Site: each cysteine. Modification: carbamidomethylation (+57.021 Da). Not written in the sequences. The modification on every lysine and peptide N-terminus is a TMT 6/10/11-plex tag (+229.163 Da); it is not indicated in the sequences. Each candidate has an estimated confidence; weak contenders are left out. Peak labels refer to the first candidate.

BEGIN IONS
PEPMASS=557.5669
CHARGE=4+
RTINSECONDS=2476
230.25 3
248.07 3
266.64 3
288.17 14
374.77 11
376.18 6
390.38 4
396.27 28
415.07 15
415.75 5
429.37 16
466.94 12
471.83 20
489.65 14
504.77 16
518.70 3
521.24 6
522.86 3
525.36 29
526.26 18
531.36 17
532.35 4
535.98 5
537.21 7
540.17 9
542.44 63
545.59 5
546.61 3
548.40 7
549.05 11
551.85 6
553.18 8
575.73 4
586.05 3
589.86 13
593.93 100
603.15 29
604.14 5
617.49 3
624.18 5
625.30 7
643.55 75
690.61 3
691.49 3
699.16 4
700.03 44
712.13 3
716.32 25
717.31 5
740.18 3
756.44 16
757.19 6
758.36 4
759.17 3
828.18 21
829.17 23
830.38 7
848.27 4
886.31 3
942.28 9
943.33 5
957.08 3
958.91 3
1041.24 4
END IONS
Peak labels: 374.77 is y4++; 376.18 is y1; 396.27 is y8+++; 415.07 is b7++; 429.37 is y9+++; 466.94 is y10+++; 471.83 is b8++; 489.65 is y6++; 504.77 is y11+++; 521.24 is b9++; 525.36 is y7++; 542.44 is y12+++; 553.18 is parent-H2O++++; 589.86 is b10++; 593.93 is y8++; 603.15 is b5; 604.14 is b5 13C; 625.30 is b11++; 643.55 is y9++; 700.03 is y10++; 716.32 is b6; 717.31 is b6 13C; 756.44 is y11++; 829.17 is b7; 848.27 is b15++; 942.28 is b8 or y15++
Best candidate: GGSGDILLVHATETDRK, confident
PTMs: only the fixed ones
Formula: C90[13C]8H165N25[15N]2O31
Precursor error: +0.5 ppm
Matched intensity: 73%
Bonds covered: 10 of 16
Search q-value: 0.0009
Protein's organism: Mus musculus
Residues whose order the peaks leave open: G1-D5, T12-E13, T14-D15

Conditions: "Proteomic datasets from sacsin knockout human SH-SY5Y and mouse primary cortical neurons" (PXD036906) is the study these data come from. The origin of the sample is Mus musculus. Protease: trypsin. Fragmentation used: CID. Fragments were measured at unit resolution, so match them within 0.5 m/z.